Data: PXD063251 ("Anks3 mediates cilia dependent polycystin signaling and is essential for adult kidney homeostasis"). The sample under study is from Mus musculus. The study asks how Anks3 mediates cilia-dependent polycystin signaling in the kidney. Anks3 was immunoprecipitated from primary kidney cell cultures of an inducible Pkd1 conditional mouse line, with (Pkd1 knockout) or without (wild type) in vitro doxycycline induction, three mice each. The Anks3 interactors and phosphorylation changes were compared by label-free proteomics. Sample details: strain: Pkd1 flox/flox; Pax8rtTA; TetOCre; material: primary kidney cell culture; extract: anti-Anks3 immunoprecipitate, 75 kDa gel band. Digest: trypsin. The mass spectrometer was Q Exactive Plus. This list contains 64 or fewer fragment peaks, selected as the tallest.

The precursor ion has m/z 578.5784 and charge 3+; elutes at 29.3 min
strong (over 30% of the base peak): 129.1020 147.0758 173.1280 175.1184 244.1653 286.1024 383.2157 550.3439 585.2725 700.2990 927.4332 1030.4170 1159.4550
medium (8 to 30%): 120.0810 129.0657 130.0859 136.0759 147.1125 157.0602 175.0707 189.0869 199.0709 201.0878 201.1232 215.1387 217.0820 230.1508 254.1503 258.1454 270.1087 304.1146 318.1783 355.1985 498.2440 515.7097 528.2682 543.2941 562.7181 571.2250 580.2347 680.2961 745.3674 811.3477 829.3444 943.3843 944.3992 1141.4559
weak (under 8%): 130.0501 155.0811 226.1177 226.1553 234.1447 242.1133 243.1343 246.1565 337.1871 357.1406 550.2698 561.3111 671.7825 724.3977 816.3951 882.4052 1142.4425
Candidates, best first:
1) SSEASIESNEDSDHAR	99%
Mods: none | Molecular formula: C66H104N22O33 | Calculated monoisotopic mass: 1732.7136 Da | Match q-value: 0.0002 | Taxon: Mus musculus | Precursor neutral mass: 1732.713 Da | Order not fixed by the main ion series: S5-I6
Fragment ions: 147.0758: a(2)+ | 157.0602: b(2)-H2O+ | 173.1280: internal SI-CO | 175.0707: b(2)+ | 175.1184: y(1)+ | 189.0869: internal SE-CO | 199.0709: internal SE-H2O | 201.0878: internal EA | 201.1232: internal SI | 215.1387: internal IE-CO | 217.0820: internal SE | 243.1343: internal IE | 246.1565: y(2)+ | 286.1024: b(3)-H2O+ | 304.1146: b(3)+ | 357.1406: b(4)-H2O+ | 383.2157: y(3)+ | 498.2440: y(4)+ | 515.7097: y(9)++ | 571.2250: y(10)-H2O++ | 580.2347: y(10)++ | 585.2725: y(5)+ | 671.7825: y(12)-NH3++ | 680.2961: y(12)++ | 700.2990: y(6)+ | 829.3444: y(7)+ | 943.3843: y(8)+ | 1030.4170: y(9)+ | 1141.4559: y(10)-H2O+ | 1142.4425: y(10)-NH3+ | 1159.4550: y(10)+